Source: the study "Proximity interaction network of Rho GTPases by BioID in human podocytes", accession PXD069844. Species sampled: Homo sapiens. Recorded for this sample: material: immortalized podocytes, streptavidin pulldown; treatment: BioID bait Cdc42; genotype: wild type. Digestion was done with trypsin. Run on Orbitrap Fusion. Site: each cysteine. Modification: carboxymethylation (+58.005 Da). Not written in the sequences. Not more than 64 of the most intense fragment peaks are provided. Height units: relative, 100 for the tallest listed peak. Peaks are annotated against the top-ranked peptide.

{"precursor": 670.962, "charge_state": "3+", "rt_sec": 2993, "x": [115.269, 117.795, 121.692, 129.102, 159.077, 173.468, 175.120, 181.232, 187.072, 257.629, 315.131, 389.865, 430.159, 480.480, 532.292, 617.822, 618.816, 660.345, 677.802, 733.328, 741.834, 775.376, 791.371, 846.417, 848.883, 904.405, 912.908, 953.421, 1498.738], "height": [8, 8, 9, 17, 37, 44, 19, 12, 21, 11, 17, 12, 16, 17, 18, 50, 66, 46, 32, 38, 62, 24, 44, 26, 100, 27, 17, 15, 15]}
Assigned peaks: 159.077 -> a2; 175.120 -> y1; 187.072 -> b2; 315.131 -> b3; 430.159 -> b4; 532.292 -> y4; 660.345 -> y5; 677.802 -> y12 2+; 733.328 -> y13-NH3 2+; 741.834 -> y13 2+; 775.376 -> y6; 791.371 -> y14 2+; 846.417 -> y7; 848.883 -> y15 2+; 904.405 -> y16-NH3 2+; 912.908 -> y16 2+
Potential peptides:
1. DAQDVQASQAEADQQQTR plus a sodium ion in place of a proton (+21.982 Da), site not determined: fairly confident
Protein's organism: Homo sapiens